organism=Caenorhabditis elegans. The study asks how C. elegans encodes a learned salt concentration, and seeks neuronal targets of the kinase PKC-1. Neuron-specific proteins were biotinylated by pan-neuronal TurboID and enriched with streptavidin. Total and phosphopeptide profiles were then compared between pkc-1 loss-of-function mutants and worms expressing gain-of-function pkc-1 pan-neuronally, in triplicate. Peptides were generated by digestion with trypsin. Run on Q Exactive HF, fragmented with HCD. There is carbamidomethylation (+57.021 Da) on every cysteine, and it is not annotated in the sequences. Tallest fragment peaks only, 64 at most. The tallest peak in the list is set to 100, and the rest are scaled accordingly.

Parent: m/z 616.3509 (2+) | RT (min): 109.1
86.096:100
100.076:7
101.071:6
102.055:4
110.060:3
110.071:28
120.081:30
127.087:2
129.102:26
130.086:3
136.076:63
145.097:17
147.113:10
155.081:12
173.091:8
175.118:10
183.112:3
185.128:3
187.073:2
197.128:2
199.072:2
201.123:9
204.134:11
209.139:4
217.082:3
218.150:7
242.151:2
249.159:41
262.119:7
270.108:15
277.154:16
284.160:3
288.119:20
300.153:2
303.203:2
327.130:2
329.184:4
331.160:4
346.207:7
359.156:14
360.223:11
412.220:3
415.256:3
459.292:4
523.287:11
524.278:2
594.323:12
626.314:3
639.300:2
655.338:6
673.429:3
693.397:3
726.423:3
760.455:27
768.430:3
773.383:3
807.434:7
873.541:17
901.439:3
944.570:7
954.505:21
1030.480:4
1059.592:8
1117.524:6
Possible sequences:
* ATDALSTLLQAK (prob. 0.99)
Chemical formula: C53H94N14O19; Precursor error: +4.3 ppm; Explained intensity: 50%; Cleavages seen: 9 of 11; Taxon: Caenorhabditis elegans; Measured neutral mass: 1230.687 Da; Stretches of unproven order: A1-T2, T7-L8
Peak identities: 147.113 (y1), 218.150 (y2), 346.207 (y3), 459.292 (y4), 673.429 (y6), 760.455 (y7), 873.541 (y8), 944.570 (y9), 1059.592 (y10), 173.091 (b2), 288.119 (b3), 359.156 (b4), 129.102 (y1-H2O), 130.086 (y1-NH3), 201.123 (y2-NH3), 329.184 (y3-NH3), 155.081 (b2-H2O), 270.108 (b3-H2O), 145.097 (a2), 331.160 (a4), 185.128 (int AL), 187.073 (int DA), 199.072 (int TD-H2O), 217.082 (int TD), 242.151 (int LQ), 300.153 (int DAL), 415.256 (int LSTL), 86.096 (Imm-L/I), 101.071 (Imm-Q)